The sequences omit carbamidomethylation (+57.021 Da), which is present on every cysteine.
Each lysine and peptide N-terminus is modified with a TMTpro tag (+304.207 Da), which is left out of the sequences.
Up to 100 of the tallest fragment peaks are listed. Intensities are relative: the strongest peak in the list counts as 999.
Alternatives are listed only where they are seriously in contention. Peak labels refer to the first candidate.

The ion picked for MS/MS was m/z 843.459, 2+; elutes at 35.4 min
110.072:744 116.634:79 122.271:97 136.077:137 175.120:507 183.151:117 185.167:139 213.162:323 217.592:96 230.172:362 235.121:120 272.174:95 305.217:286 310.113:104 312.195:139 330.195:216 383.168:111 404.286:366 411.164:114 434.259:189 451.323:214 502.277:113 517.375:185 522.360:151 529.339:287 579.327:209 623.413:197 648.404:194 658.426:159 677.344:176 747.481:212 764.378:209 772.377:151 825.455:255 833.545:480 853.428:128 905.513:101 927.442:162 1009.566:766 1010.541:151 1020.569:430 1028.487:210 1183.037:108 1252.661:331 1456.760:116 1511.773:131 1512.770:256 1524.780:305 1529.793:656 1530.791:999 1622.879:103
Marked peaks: y1+ +R = 175.120; y6+ = 658.426; y9+ +SYT = 1009.566; y12+ +AGD = 1252.661; b1+ +E = 434.259; b4+ +AGD = 677.344; b5+ +S = 764.378; b6+ +Y = 927.442; b7+ +T = 1028.487; y8-NH3+ = 905.513; imm(Y) = 136.077; whole tag = 305.217
ID: EAGDSYTLTVVAR 99%
Modified residues: only the fixed ones; Formula: C67[13C]7H121N17[15N]2O25; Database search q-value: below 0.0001; From protein: MKIAA1400 protein (Pcdh10, Q80TE2); Position in protein: 482-494; Taxon: Mus musculus; Residues the ladder does not order: A2-D4, L8-A12

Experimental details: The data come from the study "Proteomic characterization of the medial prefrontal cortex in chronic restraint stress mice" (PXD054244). The sample was taken from Mus musculus. Conditions of this sample: material: medial prefrontal cortex. Digest: trypsin. Instrument for these spectra: Orbitrap Fusion Lumos.